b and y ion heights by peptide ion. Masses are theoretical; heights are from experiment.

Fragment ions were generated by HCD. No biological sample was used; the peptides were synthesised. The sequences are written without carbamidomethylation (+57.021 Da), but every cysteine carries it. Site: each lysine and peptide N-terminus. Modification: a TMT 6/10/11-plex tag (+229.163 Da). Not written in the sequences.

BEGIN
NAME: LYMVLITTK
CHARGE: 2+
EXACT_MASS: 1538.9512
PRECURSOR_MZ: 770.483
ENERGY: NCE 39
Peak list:
343.2543/999 "b1"
376.2757/460 "y1"
477.3234/370 "y2"
506.3176/679 "b2"
578.3711/669 "y3"
637.3581/679 "b3"
691.4551/370 "y4"
736.4265/569 "b4"
804.5392/360 "y5"
849.5106/440 "b5"
903.6076/140 "y6"
962.5946/180 "b6"
1034.6481/120 "y7"
1063.6423/60 "b7"
1197.7114/130 "y8"
END

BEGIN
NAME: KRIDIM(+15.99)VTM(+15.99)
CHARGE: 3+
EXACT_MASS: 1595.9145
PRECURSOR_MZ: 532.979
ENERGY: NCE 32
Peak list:
166.0532/649 "y1"
267.1009/300 "y2"
366.1693/10 "y3"
372.2682/20 "b2^2"
428.8103/10 "b3^2"
486.3238/470 "b4^2"
542.8658/200 "b5^2"
616.3835/999 "b6^2"
665.9177/549 "b7^2"
716.4415/430 "b8^2"
END

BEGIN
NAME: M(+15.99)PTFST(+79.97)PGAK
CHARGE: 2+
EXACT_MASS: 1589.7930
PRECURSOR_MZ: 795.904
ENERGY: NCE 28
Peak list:
376.2757/120 "y1"
377.2056/290 "b1"
447.3128/40 "y2"
504.3343/20 "y3"
575.3060/20 "b3"
601.3871/999 "y4"
607.8046/40 "y9^2"
722.3745/30 "b4"
809.4065/20 "b5"
869.4331/10 "y6"
990.4205/10 "b6"
1214.6019/50 "y9"
END

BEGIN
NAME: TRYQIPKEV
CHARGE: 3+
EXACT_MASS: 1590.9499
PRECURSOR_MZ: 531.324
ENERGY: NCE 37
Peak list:
118.0863/10 "y1"
244.1631/120 "b2^2"
247.1288/10 "y2"
325.6948/60 "b3^2"
331.2179/20 "b1"
351.2234/100 "y4^2"
389.7241/270 "b4^2"
407.7654/10 "y5^2"
446.2661/110 "b5^2"
487.3190/30 "b2"
494.7925/30 "b6^2"
604.3867/140 "y3"
631.3770/30 "y8^2"
650.3823/160 "b3"
701.4395/999 "y4"
778.4409/70 "b4"
814.5236/70 "y5"
891.5250/120 "b5"
988.5778/10 "b6"
END

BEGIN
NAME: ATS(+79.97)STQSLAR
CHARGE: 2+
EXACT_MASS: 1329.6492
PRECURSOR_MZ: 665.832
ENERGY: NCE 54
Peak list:
175.1190/999 "y1"
246.1561/140 "y2"
301.2073/440 "b1"
359.2401/70 "y3"
402.2550/160 "b2"
446.2722/100 "y4"
574.3307/40 "y5"
END